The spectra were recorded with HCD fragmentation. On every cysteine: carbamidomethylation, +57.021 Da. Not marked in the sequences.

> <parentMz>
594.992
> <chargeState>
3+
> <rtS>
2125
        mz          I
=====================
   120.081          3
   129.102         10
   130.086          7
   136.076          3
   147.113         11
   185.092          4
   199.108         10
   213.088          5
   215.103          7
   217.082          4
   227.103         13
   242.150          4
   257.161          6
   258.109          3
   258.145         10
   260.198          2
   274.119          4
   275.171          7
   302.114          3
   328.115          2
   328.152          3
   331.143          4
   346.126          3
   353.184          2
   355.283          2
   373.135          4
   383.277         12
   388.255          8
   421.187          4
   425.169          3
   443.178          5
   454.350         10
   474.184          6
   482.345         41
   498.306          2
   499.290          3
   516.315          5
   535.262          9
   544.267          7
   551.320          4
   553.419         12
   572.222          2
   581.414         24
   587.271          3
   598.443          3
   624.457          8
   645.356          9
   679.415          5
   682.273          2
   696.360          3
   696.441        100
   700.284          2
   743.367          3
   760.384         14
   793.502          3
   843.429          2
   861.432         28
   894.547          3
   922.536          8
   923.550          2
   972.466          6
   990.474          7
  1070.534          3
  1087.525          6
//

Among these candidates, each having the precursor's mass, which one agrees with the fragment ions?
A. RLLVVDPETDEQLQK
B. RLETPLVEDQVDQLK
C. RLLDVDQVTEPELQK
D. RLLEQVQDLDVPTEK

Option A.

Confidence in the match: 99%
Labelled peaks:
- y(1)-H2O, 129.102
- y(1)-NH3, 130.086
- y(1), 147.113
- internal DP-CO, 185.092
- internal PE-CO, 199.108
- internal DP, 213.088
- internal VD, 215.103
- internal TD, 217.082
- internal PE, 227.103
- internal QL, 242.150
- y(2)-H2O, 257.161
- internal EQ, 258.109
- y(2)-NH3, 258.145
- y(2), 275.171
- internal ETD-H2O, 328.115
- internal PET, 328.152
- internal ETD, 346.126
- a(3), 355.283
- internal DEQ, 373.135
- b(3), 383.277
- y(3), 388.255
- internal DPET, 443.178
- a(4), 454.350
- internal TDEQ, 474.184
- b(4), 482.345
- y(4)-H2O, 498.306
- y(4)-NH3, 499.290
- y(4), 516.315
- y(9)-H2O 2+, 535.262
- y(9) 2+, 544.267
- a(5), 553.419
- internal PETDE, 572.222
- b(5), 581.414
- y(5), 645.356
- b(6)-NH3, 679.415
- b(6), 696.441
- y(6), 760.384
- y(7)-H2O, 843.429
- y(7), 861.432
- a(8), 894.547
- b(8), 922.536
- y(8)-H2O, 972.466
- y(8), 990.474
- y(9), 1087.525